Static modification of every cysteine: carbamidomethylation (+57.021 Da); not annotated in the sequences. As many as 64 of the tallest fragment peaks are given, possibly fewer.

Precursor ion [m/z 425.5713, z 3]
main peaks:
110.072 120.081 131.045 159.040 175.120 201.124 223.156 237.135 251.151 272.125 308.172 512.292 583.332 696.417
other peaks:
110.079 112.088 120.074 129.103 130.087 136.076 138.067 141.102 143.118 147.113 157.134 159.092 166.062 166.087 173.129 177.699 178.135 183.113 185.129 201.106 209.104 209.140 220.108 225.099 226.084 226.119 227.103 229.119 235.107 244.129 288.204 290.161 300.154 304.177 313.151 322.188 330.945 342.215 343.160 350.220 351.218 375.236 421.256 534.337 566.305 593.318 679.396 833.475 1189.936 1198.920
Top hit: (carb)-DLAVHIAHSLR
Probability correct: 99%
Formula: C55H91N19O16
Calculated monoisotopic mass: 1273.6891 Da
Precursor error: +2.3 ppm
Share of listed intensity explained: 77%
Protein's organism: Homo sapiens
Annotation: 110.072 -> H immonium | 112.088 -> R-NH3 immonium | 131.045 -> a1 | 157.134 -> int LA-CO | 159.040 -> b1 | 173.129 -> int SL-CO | 175.120 -> y1 | 183.113 -> int SL-H2O | 185.129 -> int LA | 201.124 -> int SL | 209.104 -> int AH | 209.140 -> int VH-CO | 223.156 -> int HI-CO | 225.099 -> int HS | 237.135 -> int VH | 244.129 -> a2 | 251.151 -> int HI | 272.125 -> b2 | 288.204 -> y2 | 308.172 -> int AVH | 322.188 -> int HIA | 343.160 -> b3 | 350.220 -> int VHI | 375.236 -> y3 | 421.256 -> int LAVH | 512.292 -> y4 | 566.305 -> y5-NH3 | 583.332 -> y5 | 679.396 -> y6-NH3 | 696.417 -> y6 | 833.475 -> y7

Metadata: The sample material stems from Homo sapiens. Experimental condition: strain: HEK293T; material: cells; method: Q Exactive, data-dependent MS/MS. Peptides were produced with trypsin as the protease. Dissociation method: HCD.